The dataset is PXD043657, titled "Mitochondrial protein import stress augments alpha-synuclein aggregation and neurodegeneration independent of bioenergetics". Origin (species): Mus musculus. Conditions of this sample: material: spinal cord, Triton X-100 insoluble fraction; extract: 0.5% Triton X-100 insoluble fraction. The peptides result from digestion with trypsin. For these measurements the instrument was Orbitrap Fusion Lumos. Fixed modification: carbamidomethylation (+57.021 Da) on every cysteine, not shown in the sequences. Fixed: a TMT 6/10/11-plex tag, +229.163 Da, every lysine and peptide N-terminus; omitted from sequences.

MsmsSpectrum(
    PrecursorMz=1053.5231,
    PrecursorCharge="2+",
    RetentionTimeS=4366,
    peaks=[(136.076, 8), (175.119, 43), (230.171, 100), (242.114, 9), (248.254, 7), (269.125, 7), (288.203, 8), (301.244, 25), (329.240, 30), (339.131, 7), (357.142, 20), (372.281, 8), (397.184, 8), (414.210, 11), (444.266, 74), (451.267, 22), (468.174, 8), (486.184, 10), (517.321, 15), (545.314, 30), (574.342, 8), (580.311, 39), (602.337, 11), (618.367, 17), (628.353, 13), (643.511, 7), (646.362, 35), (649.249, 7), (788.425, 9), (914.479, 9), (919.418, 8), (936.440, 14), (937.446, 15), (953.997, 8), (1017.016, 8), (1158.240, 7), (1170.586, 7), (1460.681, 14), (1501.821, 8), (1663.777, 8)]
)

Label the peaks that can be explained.
175.12: y1 | 288.20: y2 | 451.27: y3 | 580.31: y4 | 936.44: y8 | 1460.68: y13 | 329.24: b1 | 444.27: b2 | 545.31: b3 | 646.36: b4 | 914.48: b7 | 919.42: y8-17 | 628.35: b4-18 | 301.24: a1 | 517.32: a3 | 618.37: a4 | 242.11: internal PGS | 269.13: internal PGN | 357.14: internal PGSD | 397.18: internal PGNQ | 486.18: internal PGSDE | 649.25: internal PGSDEY | 136.08: Y immonium | 230.17: tag ion | 937.45: y8 isotope

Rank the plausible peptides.
VDTTPGNQQPGSDEYLR, 0.99

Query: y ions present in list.
y1, y2, y3, y4, y8 and y13.

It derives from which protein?
Spermatogenesis-associated protein 2 (Spata2, Q8K004), residues 21 to 37 (shared; other genes: 1).

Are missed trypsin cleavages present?
No site was missed.